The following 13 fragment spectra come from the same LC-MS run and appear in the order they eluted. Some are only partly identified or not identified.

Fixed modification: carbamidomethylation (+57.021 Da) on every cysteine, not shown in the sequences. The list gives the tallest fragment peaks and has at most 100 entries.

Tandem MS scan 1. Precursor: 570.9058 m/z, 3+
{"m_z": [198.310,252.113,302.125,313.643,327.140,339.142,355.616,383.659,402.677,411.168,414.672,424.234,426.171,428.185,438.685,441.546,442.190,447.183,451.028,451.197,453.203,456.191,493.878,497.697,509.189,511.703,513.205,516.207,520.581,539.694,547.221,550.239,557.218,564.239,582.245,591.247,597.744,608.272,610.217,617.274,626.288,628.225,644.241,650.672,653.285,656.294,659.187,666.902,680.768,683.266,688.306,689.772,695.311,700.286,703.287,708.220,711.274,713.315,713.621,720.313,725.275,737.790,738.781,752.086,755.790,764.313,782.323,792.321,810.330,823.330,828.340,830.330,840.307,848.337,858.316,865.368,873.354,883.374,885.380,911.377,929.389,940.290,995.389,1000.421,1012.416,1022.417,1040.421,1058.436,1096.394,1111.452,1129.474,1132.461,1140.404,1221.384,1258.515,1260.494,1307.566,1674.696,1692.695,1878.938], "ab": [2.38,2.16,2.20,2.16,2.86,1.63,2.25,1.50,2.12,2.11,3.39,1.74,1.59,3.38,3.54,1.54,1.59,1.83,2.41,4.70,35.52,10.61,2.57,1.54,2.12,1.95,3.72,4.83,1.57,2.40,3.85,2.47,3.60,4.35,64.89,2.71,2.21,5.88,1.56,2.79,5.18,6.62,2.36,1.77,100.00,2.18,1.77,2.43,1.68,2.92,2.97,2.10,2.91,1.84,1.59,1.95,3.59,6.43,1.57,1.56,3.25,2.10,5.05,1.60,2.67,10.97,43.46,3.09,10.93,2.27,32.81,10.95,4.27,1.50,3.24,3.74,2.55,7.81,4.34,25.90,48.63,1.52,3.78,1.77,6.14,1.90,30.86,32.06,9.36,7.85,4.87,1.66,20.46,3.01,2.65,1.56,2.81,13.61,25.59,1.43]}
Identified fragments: [(313.643, "b6++"), (327.140, "y5++"), (414.672, "b8++"), (426.171, "int NHSS"), (442.190, "y7++"), (453.203, "y3"), (456.191, "b9-H2O++"), (564.239, "y4-H2O"), (582.245, "y4"), (608.272, "b6-H2O"), (626.288, "b6"), (653.285, "y5"), (689.772, "y12-H2O++"), (695.311, "b7-H2O"), (713.315, "b7"), (755.790, "y13++"), (764.313, "y6-H2O"), (782.323, "y6"), (810.330, "b8-H2O"), (828.340, "b8"), (865.368, "y7-H2O"), (883.374, "y7"), (911.377, "b9-H2O"), (929.389, "b9"), (1040.421, "b10-H2O"), (1058.436, "b10"), (1111.452, "b11-H2O"), (1129.474, "b11"), (1258.515, "b12")]
First choice: SLNHSSSDTEAEYDR
Conf.: 99%
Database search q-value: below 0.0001

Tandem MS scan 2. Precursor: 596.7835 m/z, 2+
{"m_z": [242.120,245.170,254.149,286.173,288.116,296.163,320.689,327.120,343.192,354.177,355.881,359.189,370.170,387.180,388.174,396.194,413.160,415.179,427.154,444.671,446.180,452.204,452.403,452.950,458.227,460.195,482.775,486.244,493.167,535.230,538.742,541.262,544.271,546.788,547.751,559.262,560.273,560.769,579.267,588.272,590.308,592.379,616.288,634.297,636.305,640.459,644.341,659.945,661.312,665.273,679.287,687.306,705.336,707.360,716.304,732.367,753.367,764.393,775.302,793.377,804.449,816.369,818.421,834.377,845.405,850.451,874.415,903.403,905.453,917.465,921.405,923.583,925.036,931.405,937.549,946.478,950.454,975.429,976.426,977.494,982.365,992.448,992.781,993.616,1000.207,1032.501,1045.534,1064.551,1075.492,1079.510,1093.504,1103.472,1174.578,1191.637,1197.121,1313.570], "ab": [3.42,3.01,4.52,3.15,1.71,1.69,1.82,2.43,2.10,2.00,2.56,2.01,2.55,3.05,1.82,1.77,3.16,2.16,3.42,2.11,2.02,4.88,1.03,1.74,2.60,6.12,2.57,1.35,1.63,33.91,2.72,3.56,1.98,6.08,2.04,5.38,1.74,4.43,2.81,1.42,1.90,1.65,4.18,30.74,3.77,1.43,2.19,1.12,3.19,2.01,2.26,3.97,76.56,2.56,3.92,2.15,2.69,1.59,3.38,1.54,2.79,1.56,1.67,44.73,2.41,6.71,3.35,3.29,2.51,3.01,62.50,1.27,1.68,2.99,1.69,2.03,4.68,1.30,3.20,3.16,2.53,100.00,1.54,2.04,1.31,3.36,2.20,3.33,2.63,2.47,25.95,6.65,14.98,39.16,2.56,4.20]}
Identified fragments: [(254.149, "b3-H2O"), (288.116, "int ASE"), (359.189, "b4"), (452.204, "y9-H2O++"), (535.230, "y5"), (538.742, "y11-NH3++"), (541.262, "b6-H2O"), (559.262, "b6"), (588.272, "p-NH3++"), (616.288, "y6-H2O"), (634.297, "y6"), (705.336, "y7"), (816.369, "y8-H2O"), (834.377, "y8"), (903.403, "y9-H2O"), (921.405, "y9"), (975.429, "b10"), (992.448, "y10"), (1075.492, "y11-H2O"), (1093.504, "y11")]
First choice: VTASEAVSDDAK
Conf.: 99%
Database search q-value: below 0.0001

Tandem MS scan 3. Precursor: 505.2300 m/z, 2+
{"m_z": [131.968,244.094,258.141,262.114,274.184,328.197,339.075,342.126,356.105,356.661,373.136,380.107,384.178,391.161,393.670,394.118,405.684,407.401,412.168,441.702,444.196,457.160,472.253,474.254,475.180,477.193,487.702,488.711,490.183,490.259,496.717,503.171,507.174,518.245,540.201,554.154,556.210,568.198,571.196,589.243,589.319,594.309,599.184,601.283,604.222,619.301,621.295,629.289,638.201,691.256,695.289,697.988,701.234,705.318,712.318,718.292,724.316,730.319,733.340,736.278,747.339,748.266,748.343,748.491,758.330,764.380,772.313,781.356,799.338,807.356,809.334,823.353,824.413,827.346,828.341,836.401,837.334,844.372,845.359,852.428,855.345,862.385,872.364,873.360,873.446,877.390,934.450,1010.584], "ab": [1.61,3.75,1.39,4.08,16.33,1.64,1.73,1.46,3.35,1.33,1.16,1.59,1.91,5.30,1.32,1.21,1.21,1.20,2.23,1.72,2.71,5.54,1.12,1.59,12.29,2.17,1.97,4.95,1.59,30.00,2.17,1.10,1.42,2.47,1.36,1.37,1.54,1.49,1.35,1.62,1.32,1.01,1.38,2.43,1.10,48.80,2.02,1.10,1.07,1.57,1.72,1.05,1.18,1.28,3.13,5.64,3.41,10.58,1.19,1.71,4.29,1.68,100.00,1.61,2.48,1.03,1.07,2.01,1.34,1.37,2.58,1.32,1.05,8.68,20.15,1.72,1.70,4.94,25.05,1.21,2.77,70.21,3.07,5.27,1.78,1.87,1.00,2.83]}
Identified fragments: [(262.114, "b2"), (274.184, "y2"), (373.136, "int NEE"), (391.161, "b3"), (472.253, "y4-H2O"), (490.259, "y4"), (496.717, "p-NH3++"), (503.171, "b4-NH3"), (601.283, "y5-H2O"), (604.222, "b5-NH3"), (619.301, "y5"), (730.319, "y6-H2O"), (736.278, "b6"), (748.343, "y6"), (844.372, "y7-H2O"), (845.359, "y7-NH3"), (862.385, "y7")]
First choice: FNEETDVR
Conf.: 99%
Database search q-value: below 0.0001

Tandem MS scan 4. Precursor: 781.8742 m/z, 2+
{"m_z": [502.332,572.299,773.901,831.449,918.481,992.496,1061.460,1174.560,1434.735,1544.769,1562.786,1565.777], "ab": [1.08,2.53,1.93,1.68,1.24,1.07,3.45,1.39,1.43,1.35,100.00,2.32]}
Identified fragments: [(831.449, "y9"), (918.481, "y10")]
First choice: IEDSAESPTSAGLSAK
Conf.: 60%
Alternative assignments: another sequence or form [40%]

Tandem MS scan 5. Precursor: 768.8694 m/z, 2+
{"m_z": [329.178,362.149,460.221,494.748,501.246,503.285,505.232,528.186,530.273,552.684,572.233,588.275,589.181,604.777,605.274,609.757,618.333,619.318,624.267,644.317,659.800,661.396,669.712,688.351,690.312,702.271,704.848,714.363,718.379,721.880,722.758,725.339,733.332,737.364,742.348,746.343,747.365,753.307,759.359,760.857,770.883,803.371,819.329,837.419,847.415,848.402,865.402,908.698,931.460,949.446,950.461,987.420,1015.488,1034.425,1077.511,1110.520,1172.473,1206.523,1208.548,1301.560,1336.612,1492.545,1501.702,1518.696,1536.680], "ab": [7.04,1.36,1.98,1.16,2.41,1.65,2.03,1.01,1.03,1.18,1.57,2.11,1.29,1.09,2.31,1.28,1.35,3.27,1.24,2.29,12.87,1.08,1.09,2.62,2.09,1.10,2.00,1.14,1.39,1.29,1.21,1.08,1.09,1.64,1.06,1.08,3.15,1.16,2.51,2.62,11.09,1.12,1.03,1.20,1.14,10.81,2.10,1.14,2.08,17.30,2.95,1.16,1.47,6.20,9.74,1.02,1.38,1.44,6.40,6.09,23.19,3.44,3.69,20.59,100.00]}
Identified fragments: [(329.178, "b3"), (460.221, "b4"), (501.246, "int IQMQ"), (503.285, "y5"), (588.275, "b5"), (604.777, "y11++"), (659.800, "y12-H2O++"), (725.339, "y13++"), (747.365, "y7"), (848.402, "y8"), (949.446, "y9"), (1034.425, "b9"), (1077.511, "y10"), (1206.523, "b11"), (1208.548, "y11"), (1336.612, "y12")]
First choice: SIQMQTTEDTAGVR
Conf.: 99%
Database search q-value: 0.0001

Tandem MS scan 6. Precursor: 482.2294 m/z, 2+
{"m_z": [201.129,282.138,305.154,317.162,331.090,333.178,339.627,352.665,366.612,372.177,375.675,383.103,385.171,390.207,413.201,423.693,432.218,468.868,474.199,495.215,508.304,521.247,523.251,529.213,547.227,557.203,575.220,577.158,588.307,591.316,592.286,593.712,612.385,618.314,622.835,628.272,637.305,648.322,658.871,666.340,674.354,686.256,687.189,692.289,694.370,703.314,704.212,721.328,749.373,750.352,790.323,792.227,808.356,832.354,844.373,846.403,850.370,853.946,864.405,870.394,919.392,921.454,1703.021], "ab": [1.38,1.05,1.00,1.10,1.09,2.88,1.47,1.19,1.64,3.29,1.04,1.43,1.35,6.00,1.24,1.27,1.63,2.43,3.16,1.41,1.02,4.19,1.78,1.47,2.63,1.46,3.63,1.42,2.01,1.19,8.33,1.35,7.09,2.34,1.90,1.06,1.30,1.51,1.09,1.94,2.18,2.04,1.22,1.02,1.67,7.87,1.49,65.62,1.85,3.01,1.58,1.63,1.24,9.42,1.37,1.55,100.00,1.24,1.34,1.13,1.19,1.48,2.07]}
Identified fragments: [(372.177, "b3"), (390.207, "y3"), (521.247, "y4"), (592.286, "y5"), (703.314, "y6-H2O"), (721.328, "y6"), (832.354, "y7-H2O"), (850.370, "y7")]
First choice: IEEAMGWK
Conf.: 99%
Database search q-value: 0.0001

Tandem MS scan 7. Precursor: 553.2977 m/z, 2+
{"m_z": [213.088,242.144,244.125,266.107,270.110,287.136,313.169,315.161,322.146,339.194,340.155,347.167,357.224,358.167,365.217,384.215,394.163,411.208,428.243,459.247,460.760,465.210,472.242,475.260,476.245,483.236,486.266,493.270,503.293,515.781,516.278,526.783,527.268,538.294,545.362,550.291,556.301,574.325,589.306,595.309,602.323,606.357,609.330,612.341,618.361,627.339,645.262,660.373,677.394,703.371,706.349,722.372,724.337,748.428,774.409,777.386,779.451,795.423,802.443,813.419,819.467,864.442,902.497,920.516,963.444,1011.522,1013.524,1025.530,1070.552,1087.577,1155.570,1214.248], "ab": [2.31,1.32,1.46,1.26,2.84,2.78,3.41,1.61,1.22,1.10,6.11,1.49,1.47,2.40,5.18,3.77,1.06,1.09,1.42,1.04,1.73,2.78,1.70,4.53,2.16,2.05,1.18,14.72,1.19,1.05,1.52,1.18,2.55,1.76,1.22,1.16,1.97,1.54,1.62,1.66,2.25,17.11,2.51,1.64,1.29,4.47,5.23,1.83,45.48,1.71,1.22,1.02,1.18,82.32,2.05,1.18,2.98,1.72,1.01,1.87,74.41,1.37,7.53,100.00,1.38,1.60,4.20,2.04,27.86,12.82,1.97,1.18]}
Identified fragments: [(270.110, "b3-NH3"), (287.136, "b3"), (339.194, "y6++"), (340.155, "b4-H2O"), (347.167, "int QAF"), (358.167, "b4"), (365.217, "y3"), (460.760, "y9++"), (475.260, "y4-H2O"), (476.245, "y4-NH3"), (493.270, "y4"), (515.781, "y10-H2O++"), (516.278, "y10-NH3++"), (595.309, "b7-H2O"), (606.357, "y5"), (660.373, "y6-NH3"), (677.394, "y6"), (748.428, "y7"), (802.443, "y8-NH3"), (819.467, "y8"), (902.497, "y9-H2O"), (920.516, "y9")]
First choice: GQTAAALQAFK
Conf.: 99%
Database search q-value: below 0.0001

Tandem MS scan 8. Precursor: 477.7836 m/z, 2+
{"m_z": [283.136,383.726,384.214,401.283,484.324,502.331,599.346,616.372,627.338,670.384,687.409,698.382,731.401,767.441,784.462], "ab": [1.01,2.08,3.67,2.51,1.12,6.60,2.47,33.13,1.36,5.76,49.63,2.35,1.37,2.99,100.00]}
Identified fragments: [(283.136, "int PAN"), (383.726, "y7-H2O++"), (401.283, "y3"), (484.324, "y4-H2O"), (502.331, "y4"), (599.346, "y5-NH3"), (616.372, "y5"), (670.384, "y6-NH3"), (687.409, "y6"), (767.441, "y7-NH3"), (784.462, "y7")]
First choice: GLPANTIIR
Conf.: 99%
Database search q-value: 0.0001

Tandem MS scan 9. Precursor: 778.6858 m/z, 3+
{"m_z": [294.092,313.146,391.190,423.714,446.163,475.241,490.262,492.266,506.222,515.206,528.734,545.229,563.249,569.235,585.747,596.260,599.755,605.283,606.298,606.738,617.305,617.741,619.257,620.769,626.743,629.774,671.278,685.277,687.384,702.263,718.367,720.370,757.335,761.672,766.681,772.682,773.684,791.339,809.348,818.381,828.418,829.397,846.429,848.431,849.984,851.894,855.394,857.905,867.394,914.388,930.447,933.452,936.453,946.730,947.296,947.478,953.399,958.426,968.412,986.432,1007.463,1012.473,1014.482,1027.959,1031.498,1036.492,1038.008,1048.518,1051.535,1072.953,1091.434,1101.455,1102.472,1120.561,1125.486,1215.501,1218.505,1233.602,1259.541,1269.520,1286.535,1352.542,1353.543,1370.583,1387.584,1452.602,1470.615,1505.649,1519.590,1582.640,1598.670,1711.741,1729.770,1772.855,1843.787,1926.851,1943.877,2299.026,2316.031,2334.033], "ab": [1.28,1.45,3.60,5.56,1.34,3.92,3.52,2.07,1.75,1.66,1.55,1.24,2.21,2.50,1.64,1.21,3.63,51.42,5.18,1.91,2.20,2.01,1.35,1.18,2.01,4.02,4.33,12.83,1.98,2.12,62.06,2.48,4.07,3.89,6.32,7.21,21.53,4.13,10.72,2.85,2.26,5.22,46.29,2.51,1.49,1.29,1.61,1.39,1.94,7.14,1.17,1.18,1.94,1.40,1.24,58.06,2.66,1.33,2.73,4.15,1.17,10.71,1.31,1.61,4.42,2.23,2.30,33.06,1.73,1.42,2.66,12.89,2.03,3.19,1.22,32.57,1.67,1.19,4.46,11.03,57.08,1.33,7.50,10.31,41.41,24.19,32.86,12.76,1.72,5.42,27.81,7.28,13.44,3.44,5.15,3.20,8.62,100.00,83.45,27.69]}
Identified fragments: [(391.190, "y3"), (423.714, "y7++"), (446.163, "b4-H2O"), (490.262, "y4"), (545.229, "b5-H2O"), (563.249, "b5"), (605.283, "y5"), (617.305, "y11++"), (718.367, "y6"), (757.335, "b7"), (772.682, "p-H2O+++"), (828.418, "y7-H2O"), (829.397, "y7-NH3"), (846.429, "y7"), (914.388, "b18-NH3++"), (930.447, "y8-NH3"), (947.478, "y8"), (968.412, "b10-H2O"), (986.432, "b10"), (1027.959, "y20-NH3++"), (1031.498, "y9-NH3"), (1036.492, "y20++"), (1048.518, "y9"), (1101.455, "b11"), (1215.501, "b12"), (1233.602, "y11"), (1269.520, "b13-NH3"), (1286.535, "b13"), (1387.584, "b14"), (1470.615, "b15-H2O"), (1598.670, "b16-H2O"), (1711.741, "b17-H2O"), (1729.770, "b17"), (1926.851, "b19-NH3"), (1943.877, "b19")]
First choice: DFNSVHGASADNATTQIDVSER
Conf.: 99%
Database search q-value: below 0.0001

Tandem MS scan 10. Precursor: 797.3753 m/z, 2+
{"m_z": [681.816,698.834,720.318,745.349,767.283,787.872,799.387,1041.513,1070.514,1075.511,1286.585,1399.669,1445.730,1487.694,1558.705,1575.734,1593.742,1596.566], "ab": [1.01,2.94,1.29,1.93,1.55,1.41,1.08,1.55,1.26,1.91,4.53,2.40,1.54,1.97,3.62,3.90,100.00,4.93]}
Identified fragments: [(1070.514, "y8"), (1286.585, "y10"), (1399.669, "y11")]
First choice: GHLSEEEFVVYER
Conf.: 90%
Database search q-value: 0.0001

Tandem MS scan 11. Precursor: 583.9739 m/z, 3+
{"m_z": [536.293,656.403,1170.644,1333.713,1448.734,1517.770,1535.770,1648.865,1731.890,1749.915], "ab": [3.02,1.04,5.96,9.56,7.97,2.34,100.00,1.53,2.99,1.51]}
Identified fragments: [(536.293, "y10++"), (656.403, "y6"), (1170.644, "y11"), (1333.713, "y12"), (1448.734, "y13"), (1517.770, "y14-H2O"), (1535.770, "y14"), (1648.865, "y15")]
First choice: TISDYVGSDRPLTGLR
Conf.: 90%
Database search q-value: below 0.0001

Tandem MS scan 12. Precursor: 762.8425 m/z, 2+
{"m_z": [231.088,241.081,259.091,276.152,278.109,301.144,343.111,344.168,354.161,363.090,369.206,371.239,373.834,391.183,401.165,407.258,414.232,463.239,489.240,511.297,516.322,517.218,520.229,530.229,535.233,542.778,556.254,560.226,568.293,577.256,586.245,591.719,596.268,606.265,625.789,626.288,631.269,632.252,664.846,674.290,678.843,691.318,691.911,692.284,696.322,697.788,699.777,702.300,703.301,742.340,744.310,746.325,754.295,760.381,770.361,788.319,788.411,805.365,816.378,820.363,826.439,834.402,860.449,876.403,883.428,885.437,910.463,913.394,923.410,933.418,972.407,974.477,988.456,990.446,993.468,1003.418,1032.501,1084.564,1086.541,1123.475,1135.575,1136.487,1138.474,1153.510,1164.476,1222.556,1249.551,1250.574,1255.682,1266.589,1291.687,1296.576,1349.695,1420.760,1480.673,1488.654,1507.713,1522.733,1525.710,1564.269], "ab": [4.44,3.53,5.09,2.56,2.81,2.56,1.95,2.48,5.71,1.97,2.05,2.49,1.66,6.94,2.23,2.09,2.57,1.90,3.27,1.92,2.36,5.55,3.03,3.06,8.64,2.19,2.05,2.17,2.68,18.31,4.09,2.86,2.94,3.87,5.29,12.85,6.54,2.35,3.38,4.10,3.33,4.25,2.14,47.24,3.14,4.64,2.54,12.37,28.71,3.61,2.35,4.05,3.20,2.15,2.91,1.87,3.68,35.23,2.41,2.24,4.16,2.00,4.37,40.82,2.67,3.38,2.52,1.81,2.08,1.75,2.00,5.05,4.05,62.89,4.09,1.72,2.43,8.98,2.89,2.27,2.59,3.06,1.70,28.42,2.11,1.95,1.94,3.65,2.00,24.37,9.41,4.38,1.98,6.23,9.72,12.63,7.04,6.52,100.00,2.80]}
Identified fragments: [(241.081, "b2-H2O"), (259.091, "b2"), (276.152, "y2"), (278.109, "int YN"), (354.161, "b3-H2O"), (391.183, "y3"), (517.218, "b4-H2O"), (535.233, "b4"), (560.226, "y4-NH3"), (577.256, "y4"), (631.269, "b5-H2O"), (632.252, "b5-NH3"), (692.284, "y5"), (702.300, "b6-H2O"), (805.365, "y6"), (816.378, "b7-NH3"), (876.403, "y7"), (990.446, "y8"), (1136.487, "y9-NH3"), (1153.510, "y9"), (1266.589, "y10")]
First choice: EELYNAIDWDEK
Conf.: 99%
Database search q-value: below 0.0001

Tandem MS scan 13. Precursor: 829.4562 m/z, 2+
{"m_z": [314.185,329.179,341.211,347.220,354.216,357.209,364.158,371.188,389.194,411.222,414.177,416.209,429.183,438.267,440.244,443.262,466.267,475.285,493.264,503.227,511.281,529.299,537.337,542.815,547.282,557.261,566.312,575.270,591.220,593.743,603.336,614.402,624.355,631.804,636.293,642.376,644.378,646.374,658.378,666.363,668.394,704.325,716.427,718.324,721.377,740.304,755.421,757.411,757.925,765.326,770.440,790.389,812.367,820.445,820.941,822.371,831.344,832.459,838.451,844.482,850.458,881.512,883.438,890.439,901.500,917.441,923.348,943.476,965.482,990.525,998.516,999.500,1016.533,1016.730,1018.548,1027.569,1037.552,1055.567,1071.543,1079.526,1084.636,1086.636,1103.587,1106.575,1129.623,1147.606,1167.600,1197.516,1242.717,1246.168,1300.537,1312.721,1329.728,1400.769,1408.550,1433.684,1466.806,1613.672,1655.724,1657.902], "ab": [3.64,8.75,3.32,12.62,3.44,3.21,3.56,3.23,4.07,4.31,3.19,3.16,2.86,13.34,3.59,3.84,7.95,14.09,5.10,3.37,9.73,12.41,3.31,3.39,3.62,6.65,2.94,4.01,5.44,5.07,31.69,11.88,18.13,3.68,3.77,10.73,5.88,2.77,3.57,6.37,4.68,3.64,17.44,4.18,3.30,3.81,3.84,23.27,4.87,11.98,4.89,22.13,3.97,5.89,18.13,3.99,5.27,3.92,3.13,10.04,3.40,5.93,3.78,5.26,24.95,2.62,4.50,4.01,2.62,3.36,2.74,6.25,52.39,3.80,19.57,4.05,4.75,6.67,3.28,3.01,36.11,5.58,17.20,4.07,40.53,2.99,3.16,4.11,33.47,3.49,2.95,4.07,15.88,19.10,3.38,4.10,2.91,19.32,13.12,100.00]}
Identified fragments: [(329.179, "b4"), (416.209, "b5"), (475.285, "y4"), (511.281, "b6-H2O"), (529.299, "b6"), (603.336, "y5"), (642.376, "b7"), (716.427, "y6"), (757.411, "b8"), (820.445, "p-H2O++"), (820.941, "p-NH3++"), (844.482, "y7"), (901.500, "y8"), (998.516, "y9-H2O"), (999.500, "y9-NH3"), (1016.533, "y9"), (1027.569, "a11"), (1037.552, "b11-H2O"), (1055.567, "b11"), (1129.623, "y10"), (1242.717, "y11"), (1312.721, "y12-NH3"), (1329.728, "y12"), (1400.769, "y13"), (1657.902, "p")]
First choice: GSIASLLDGQIQQSIK
Conf.: 99%
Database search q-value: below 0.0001

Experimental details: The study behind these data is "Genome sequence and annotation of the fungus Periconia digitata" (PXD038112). Species of origin: Periconia digitata. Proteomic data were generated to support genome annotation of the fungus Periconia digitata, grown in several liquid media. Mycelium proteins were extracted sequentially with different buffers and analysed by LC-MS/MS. Digestion was done with trypsin. Which instrument? timsTOF Pro.